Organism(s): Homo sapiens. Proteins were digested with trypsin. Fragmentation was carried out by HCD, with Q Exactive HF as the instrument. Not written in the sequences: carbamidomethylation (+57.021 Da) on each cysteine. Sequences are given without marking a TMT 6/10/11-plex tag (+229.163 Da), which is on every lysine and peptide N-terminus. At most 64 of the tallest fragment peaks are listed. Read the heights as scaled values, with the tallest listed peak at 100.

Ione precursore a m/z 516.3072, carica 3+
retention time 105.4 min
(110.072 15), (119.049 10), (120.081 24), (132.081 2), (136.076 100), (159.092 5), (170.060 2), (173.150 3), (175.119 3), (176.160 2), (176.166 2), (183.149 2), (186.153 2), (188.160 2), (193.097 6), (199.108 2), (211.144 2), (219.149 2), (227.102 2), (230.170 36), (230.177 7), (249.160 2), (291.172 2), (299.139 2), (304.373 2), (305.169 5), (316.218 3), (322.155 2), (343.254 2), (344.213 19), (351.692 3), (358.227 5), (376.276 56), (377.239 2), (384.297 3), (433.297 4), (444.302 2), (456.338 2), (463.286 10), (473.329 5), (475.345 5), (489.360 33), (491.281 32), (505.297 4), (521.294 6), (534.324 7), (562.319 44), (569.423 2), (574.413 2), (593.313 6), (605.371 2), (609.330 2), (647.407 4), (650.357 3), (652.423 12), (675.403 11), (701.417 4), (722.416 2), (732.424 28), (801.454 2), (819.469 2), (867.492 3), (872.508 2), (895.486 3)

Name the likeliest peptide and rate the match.
NFAIGYYLK
Est. probability: 99%
Alternative assignments: nothing close

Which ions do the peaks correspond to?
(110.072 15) [n/a], (119.049 10) [n/a], (120.081 24) [imm(F)], (132.081 2) [n/a], (136.076 100) [imm(Y)], (159.092 5) [n/a], (170.060 2) [n/a], (173.150 3) [n/a], (175.119 3) [n/a], (176.160 2) [n/a], (176.166 2) [n/a], (183.149 2) [n/a], (186.153 2) [n/a], (188.160 2) [n/a], (193.097 6) [n/a], (199.108 2) [n/a], (211.144 2) [n/a], (219.149 2) [n/a], (227.102 2) [n/a], (230.170 36) [tag ion], (230.177 7) [n/a], (249.160 2) [n/a], (291.172 2) [n/a], (299.139 2) [n/a], (304.373 2) [n/a], (305.169 5) [n/a], (316.218 3) [a1], (322.155 2) [n/a], (343.254 2) [n/a], (344.213 19) [b1], (351.692 3) [n/a], (358.227 5) [n/a], (376.276 56) [y1], (377.239 2) [n/a], (384.297 3) [n/a], (433.297 4) [n/a], (444.302 2) [n/a], (456.338 2) [n/a], (463.286 10) [a2], (473.329 5) [n/a], (475.345 5) [n/a], (489.360 33) [y2], (491.281 32) [b2], (505.297 4) [n/a], (521.294 6) [n/a], (534.324 7) [a3], (562.319 44) [b3], (569.423 2) [n/a], (574.413 2) [n/a], (593.313 6) [n/a], (605.371 2) [n/a], (609.330 2) [n/a], (647.407 4) [a4], (650.357 3) [n/a], (652.423 12) [y3], (675.403 11) [b4], (701.417 4) [n/a], (722.416 2) [n/a], (732.424 28) [b5], (801.454 2) [n/a], (819.469 2) [n/a], (867.492 3) [a6], (872.508 2) [y5], (895.486 3) [b6]

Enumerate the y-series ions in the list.
y1, y2, y3 and y5.

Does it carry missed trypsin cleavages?
None were missed.

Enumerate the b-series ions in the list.
b1, b2, b3, b4, b5 and b6.

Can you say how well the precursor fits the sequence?
Calculation gives m/z 516.3060, hence an error of +2.4 ppm.